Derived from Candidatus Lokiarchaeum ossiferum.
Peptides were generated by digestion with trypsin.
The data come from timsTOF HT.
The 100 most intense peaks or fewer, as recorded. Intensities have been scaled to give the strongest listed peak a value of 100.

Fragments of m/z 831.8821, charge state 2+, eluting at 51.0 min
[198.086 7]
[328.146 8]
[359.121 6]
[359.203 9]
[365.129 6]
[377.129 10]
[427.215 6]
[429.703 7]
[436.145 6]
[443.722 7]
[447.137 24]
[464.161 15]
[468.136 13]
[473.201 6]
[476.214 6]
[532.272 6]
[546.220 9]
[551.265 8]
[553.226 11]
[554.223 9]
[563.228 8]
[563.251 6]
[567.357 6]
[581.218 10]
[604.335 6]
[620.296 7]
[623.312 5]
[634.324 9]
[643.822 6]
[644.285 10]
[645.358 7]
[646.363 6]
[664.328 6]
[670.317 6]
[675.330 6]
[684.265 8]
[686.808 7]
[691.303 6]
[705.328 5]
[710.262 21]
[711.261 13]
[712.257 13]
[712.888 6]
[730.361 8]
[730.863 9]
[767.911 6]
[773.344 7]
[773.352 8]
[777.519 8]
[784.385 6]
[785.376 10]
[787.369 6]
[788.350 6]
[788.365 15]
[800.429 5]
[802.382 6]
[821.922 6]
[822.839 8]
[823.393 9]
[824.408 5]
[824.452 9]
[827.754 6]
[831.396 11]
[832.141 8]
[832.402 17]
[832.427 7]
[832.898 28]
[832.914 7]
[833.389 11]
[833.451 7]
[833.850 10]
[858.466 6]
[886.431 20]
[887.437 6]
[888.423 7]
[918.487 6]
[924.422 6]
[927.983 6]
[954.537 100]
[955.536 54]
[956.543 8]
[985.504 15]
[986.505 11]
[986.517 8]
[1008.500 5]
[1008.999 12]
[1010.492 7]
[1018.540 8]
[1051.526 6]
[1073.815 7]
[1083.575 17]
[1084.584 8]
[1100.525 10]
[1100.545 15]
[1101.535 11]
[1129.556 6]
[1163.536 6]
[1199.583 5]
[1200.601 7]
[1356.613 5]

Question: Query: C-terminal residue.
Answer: D, that is, aspartate.

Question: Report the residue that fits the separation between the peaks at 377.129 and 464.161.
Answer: The spacing of 87.032 matches serine (S), whose residue mass is 87.032.

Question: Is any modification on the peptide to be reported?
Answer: Yes. Modification(s): carbamidomethylation on C6.

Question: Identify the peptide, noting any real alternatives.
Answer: TPEVTC[+57.0215]VVVDVSQDD (almost certain, 99%)

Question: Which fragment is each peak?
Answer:
y4-17: 447.137
b8: 886.431
b9: 985.504
y4: 464.161
b10 isotope: 1101.535
b9 isotope: 986.505
y3: 377.129
b10: 1100.525
y5: 563.228
b3: 328.146
b4: 427.215
y3-18: 359.121
b7: 787.369
b8 isotope: 887.437
b11: 1199.583

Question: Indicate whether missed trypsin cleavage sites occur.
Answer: It has none.

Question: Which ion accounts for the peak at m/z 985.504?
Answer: m/z 985.504 corresponds to b9, i.e. the first 9 residues (TPEVTCVVV), charge 1+.

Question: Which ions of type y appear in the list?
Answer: y3, y4 and y5.

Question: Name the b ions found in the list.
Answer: b3, b4, b7, b8, b9, b10 and b11.